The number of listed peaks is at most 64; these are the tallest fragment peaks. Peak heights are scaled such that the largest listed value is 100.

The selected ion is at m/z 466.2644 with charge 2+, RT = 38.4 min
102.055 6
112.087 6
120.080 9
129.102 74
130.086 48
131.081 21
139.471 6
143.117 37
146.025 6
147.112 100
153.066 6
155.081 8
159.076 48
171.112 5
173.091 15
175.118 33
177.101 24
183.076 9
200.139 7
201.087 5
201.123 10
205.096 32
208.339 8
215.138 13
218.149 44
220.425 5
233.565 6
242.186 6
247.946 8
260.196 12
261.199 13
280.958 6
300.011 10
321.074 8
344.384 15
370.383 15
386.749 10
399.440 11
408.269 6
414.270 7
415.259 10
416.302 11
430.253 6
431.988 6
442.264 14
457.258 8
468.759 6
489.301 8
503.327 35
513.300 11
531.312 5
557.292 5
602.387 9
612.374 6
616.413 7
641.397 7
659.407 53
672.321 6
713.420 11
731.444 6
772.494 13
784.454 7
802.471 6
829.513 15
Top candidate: EADLSLKR [near certain]
Modifications: none | Formula: C39H70N12O14 | Error: +0.9 ppm | Matched intensity: 17% | Backbone bonds with an ion: 6 of 7 | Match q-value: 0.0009 | Residues the ladder does not order: L6-K7
Peak identities: 102.06 [a1] | 112.09 [immonium R-NH3] | 173.09 [a2] | 175.12 [y1] | 183.08 [b2-H2O] | 201.09 [b2] | 416.30 [y3] | 457.26 [prec-H2O 2+] | 503.33 [y4] | 616.41 [y5] | 713.42 [y6-H2O] | 731.44 [y6] | 784.45 [y7-H2O] | 802.47 [y7]

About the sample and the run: Sample details: material: cell-free expression reaction (PURE system); time: 16 h at 37 °C; extract: tryptic digest. The sample was digested using trypsin. MS/MS acquired on Q Exactive.